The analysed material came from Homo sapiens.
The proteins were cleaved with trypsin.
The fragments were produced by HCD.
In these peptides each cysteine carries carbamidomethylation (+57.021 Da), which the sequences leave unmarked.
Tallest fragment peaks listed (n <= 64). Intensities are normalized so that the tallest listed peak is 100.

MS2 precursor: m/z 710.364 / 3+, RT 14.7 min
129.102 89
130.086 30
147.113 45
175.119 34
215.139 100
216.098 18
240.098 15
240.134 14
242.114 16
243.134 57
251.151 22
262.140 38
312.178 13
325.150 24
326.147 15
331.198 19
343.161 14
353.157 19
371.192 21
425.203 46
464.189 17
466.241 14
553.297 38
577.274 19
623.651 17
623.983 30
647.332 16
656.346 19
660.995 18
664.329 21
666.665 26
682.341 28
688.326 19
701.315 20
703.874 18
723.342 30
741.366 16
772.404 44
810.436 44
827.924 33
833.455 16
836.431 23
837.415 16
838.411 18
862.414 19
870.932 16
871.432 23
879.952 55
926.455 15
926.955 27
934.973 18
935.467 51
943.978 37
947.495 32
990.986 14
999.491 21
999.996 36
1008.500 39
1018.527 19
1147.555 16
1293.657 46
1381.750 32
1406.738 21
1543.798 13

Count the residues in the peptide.
17 residues long.

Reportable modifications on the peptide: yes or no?
The answer is no.

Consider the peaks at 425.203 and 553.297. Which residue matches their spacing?
With a residue mass of 128.095, lysine (K) matches the gap of 128.094.

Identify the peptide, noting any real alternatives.
IEQSQHLFQAHKEKYDK
Assignment confidence: very strong

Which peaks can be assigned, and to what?
y1-H2O at 129.102, y1-NH3 at 130.086, y1 at 147.113, a2 at 215.139, int QS at 216.098, b2 at 243.134, int HL at 251.151, y2 at 262.140, int SQH at 353.157, b3 at 371.192, y3 at 425.203, int SQHL at 466.241, y4 at 553.297, y10 2+ at 647.332, y5-H2O at 664.329, y5 at 682.341, y11 2+ at 703.874, b6 at 723.342, y12 2+ at 772.404, y6 at 810.436, y13-NH3 2+ at 827.924, b7 at 836.431, y14-NH3 2+ at 871.432, y14 2+ at 879.952, y15-H2O 2+ at 934.973, y15-NH3 2+ at 935.467, y15 2+ at 943.978, y7 at 947.495, y16-H2O 2+ at 999.491, y16-H2O 2+ isotope at 999.996, y16 2+ at 1008.500, y8 at 1018.527, y10 at 1293.657, y11 at 1406.738, y12 at 1543.798

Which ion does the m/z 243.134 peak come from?
The peak at m/z 243.134 comes from b2, that is, the first 2 residues (IE), charge 1+.